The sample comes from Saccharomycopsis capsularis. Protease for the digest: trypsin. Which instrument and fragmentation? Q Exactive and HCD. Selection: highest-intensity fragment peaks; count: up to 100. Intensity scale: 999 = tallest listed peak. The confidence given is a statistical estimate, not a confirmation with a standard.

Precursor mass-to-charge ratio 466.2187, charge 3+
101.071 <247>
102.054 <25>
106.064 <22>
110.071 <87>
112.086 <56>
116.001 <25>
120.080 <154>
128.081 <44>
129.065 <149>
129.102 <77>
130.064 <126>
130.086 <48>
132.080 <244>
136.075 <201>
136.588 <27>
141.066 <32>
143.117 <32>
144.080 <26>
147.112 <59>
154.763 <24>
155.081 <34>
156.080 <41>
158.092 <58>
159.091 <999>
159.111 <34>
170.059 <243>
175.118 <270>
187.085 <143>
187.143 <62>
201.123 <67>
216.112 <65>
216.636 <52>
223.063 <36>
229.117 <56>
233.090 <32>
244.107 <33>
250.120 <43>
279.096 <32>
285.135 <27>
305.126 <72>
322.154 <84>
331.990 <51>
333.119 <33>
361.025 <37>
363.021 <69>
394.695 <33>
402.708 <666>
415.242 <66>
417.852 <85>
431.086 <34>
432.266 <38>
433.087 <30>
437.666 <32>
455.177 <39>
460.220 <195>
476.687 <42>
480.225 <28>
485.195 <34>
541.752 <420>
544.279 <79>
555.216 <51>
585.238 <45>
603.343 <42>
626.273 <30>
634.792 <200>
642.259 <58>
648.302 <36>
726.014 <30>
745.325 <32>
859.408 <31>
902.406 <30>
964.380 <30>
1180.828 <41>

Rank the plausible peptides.
#1 GAWYDGWETRR [high]

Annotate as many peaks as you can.
a2 at 101.071, immonium E at 102.054, immonium R-NH3 at 112.086, b2 at 129.065, immonium Y at 136.075, y1-NH3 at 158.092, immonium W at 159.091, y1 at 175.118, GW-CO internal at 216.112, y3(2+) at 216.636, GW internal at 244.107, YD internal at 279.096, y6(2+) at 402.708, y3-NH3 at 415.242, y3 at 432.266, y7(2+) at 460.220, y8(2+) at 541.752, y4-NH3 at 544.279, y9-NH3(2+) at 626.273, y9(2+) at 634.792, y7-NH3 at 902.406

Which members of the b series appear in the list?
b2.

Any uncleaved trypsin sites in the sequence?
The peptide has 1, after R10.

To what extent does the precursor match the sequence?
m/z (calc) = 466.2179; error = +1.6 ppm.

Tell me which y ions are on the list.
y1, y3, y6, y7, y8 and y9.